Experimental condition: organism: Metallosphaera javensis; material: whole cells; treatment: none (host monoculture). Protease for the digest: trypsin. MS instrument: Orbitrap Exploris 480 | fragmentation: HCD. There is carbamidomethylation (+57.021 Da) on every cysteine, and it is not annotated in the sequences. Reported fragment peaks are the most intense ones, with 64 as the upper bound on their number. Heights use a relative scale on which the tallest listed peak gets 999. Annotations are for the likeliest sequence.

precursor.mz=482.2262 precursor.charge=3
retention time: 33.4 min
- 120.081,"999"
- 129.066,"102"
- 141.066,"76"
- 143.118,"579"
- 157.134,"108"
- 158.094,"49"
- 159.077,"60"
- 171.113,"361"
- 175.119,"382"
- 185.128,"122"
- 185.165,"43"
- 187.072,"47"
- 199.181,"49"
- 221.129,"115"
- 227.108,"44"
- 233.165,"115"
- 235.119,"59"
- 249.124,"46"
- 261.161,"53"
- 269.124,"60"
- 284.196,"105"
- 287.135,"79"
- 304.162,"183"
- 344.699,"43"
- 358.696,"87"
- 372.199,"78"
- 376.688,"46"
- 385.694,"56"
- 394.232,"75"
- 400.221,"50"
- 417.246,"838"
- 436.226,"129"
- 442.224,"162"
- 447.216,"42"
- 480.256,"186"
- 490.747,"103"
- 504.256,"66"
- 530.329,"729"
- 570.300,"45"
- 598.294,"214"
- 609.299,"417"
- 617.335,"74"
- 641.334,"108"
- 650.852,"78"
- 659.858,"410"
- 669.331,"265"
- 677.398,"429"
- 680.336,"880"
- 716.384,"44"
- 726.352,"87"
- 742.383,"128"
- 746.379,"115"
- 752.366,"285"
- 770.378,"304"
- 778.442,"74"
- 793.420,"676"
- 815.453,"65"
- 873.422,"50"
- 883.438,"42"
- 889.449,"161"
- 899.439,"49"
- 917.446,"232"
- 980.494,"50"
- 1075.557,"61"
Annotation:
120.081: imm F
158.094: y1-NH3
159.077: a2
175.119: y1
187.072: b2
442.224: y8^2
490.747: y9^2
504.256: y5
617.335: y6
746.379: y7
883.438: y8
980.494: y9
Call: ADMFPHELSGGQR (prob. 0.99)
Molecular formula: C61H93N19O20S
Theoretical neutral mass: 1443.6565 Da
Mass error: +0.2 ppm
Explained intensity: 18%
Backbone bonds with an ion: 7 of 12
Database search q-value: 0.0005
Order not shown by the fragments: A1-D2, M3-F4, S9-Q12
Probable co-eluting peptide: GASRPEATFIIER, 3+, precursor 482.93. Ions: b2 129.066, y2 304.162, b4 372.199, y3 417.246, y4 530.329, b6 598.294, b7 669.331, y5 677.398, b8 770.378, y6 778.442, b9 917.446